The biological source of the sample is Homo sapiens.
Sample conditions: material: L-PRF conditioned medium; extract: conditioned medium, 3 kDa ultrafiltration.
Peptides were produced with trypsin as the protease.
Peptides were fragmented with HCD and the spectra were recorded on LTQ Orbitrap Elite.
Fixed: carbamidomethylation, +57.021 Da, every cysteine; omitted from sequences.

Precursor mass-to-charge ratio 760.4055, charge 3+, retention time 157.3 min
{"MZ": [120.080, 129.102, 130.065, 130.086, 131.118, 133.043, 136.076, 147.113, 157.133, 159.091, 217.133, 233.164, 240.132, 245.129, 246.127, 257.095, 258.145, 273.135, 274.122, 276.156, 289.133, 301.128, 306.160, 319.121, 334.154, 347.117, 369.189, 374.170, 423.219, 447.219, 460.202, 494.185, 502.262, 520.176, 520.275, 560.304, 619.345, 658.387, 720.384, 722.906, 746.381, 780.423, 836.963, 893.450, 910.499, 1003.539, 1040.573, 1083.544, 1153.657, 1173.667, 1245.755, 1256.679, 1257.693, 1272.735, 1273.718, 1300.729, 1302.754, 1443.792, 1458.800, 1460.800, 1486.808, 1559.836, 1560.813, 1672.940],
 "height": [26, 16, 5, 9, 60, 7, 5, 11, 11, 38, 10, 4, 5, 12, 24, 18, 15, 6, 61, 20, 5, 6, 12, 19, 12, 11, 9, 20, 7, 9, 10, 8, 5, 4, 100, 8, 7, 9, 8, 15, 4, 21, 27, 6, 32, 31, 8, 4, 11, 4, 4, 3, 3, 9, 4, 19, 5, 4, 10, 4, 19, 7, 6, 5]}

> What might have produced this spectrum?
  LCWFLDEAAARLLTVPFEK - 0.99

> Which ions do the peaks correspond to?
147.113 = y1, 276.156 = y2, 423.219 = y3, 520.275 = y4, 619.345 = y5, 720.384 = y6, 658.387 = y12(2+), 722.906 = y13(2+), 1559.836 = y14, 780.423 = y14(2+), 1672.940 = y15, 836.963 = y15(2+), 910.499 = y16(2+), 1003.539 = y17(2+), 1083.544 = y18(2+), 274.122 = b2, 460.202 = b3, 129.102 = y1-H2O, 130.086 = y1-NH3, 258.145 = y2-H2O, 502.262 = y4-H2O, 246.127 = a2, 217.133 = internal PF-CO, 245.129 = internal PF, 306.160 = internal WF-CO, 319.121 = internal CW-CO, 334.154 = internal WF, 347.117 = internal CW, 374.170 = internal PFE, 494.185 = internal CWF, 120.080 = F immonium, 133.043 = C(cam) immonium, 159.091 = W immonium

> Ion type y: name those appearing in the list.
y1, y2, y3, y4, y5, y6, y12, y13, y14, y15, y16, y17 and y18.

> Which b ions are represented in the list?
b2 and b3.

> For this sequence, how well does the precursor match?
Theoretical m/z = 760.4013, thus error = +5.5 ppm.